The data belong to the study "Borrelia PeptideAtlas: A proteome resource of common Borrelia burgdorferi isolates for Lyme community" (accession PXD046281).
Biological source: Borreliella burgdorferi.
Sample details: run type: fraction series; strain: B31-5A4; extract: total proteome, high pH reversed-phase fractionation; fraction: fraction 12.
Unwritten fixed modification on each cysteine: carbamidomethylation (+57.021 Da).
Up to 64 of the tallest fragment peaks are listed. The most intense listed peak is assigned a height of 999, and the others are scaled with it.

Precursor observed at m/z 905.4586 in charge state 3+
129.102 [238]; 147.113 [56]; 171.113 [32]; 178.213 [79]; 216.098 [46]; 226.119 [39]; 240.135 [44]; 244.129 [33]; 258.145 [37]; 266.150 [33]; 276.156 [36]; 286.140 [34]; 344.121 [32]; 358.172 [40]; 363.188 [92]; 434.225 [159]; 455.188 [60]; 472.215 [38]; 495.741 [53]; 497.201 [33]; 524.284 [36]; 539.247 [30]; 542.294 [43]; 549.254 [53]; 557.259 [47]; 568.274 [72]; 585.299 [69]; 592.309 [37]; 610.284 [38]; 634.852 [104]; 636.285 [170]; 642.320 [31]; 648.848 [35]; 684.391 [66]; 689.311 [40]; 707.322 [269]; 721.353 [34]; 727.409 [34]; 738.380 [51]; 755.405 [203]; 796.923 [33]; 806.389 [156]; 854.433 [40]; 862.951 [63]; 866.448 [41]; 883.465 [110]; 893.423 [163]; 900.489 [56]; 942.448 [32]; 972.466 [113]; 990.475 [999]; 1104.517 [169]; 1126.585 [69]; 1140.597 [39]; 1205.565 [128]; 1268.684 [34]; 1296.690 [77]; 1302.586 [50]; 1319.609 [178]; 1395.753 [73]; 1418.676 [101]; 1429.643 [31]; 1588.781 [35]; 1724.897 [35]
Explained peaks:
  147.113 y1
  276.156 y2
  363.188 y3
  434.225 y4
  549.254 y5
  636.285 y6
  707.322 y7
  806.389 y8
  893.423 y9
  990.475 y10
  495.741 y10^2
  1104.517 y11
  1205.565 y12
  1319.609 y13
  1418.676 y14
  1588.781 y16
  244.129 b2
  358.172 b3
  472.215 b4
  585.299 b5
  642.320 b6
  755.405 b7
  883.465 b8
  1126.585 b10
  592.309 b11^2
  1296.690 b12
  648.848 b12^2
  1395.753 b13
  1724.897 b16
  862.951 b16^2
  129.102 y1-H2O
  258.145 y2-H2O
  689.311 y7-H2O
  972.466 y10-H2O
  1302.586 y13-NH3
  226.119 b2-H2O
  455.188 b4-NH3
  568.274 b5-NH3
  738.380 b7-NH3
  796.923 b15-H2O^2
  854.433 b16-NH3^2
  727.409 a7
  1268.684 a12
  171.113 internal-LG
  216.098 internal-NT
  286.140 internal-DGI
  344.121 internal-N[Deamidated]NN
  557.259 internal-PSVASD
Call: KN[Deamidated]NNLGIQKDGIVNTNPSVASDASEK (favoured, 70%); or KNN[Deamidated]NLGIQKDGIVNTNPSVASDASEK (outside chance, 25%)
These differ only in where the modification sits.
Neutral mass: 2713.354 Da